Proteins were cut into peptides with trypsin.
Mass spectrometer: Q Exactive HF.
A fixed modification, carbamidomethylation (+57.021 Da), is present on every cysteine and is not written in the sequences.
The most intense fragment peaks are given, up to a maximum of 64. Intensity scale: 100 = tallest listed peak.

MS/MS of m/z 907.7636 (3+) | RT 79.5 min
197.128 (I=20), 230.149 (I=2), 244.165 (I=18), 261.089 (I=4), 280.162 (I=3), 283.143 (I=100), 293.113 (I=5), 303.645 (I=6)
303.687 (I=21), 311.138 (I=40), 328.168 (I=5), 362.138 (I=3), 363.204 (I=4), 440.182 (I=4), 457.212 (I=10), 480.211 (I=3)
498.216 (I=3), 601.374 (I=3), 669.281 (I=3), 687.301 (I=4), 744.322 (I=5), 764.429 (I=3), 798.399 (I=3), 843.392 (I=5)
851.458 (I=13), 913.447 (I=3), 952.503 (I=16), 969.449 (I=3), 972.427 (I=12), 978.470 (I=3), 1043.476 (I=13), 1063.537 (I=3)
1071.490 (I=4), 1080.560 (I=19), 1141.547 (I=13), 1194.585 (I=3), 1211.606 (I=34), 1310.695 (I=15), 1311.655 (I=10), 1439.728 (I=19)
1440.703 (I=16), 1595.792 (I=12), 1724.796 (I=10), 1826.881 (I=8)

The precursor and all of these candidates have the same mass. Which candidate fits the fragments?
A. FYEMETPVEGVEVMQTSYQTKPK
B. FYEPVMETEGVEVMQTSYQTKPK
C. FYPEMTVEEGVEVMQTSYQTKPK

B, that is, FYEPVMETEGVEVMQTSYQTKPK.

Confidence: 0.99
Annotation: 283.14 = a2; 311.14 = b2; 1211.61 = y10; 197.13 = int PV; 1439.73 = y12; 1080.56 = y9; 244.17 = y2; 952.50 = y8; 1310.70 = y11; 1141.55 = y20^2; 851.46 = y7; 1043.48 = y18^2; 1595.79 = y14; 457.21 = int EPVM; 293.11 = int YE; 328.17 = int PVM; 440.18 = b3; 261.09 = int ME; 687.30 = int PVMETE; 764.43 = y6; 362.14 = int MET; 913.45 = y16^2; 601.37 = y5; 1194.59 = y10-NH3; 1063.54 = y9-NH3; 969.45 = y17-NH3^2; 798.40 = y14^2; 230.15 = int TK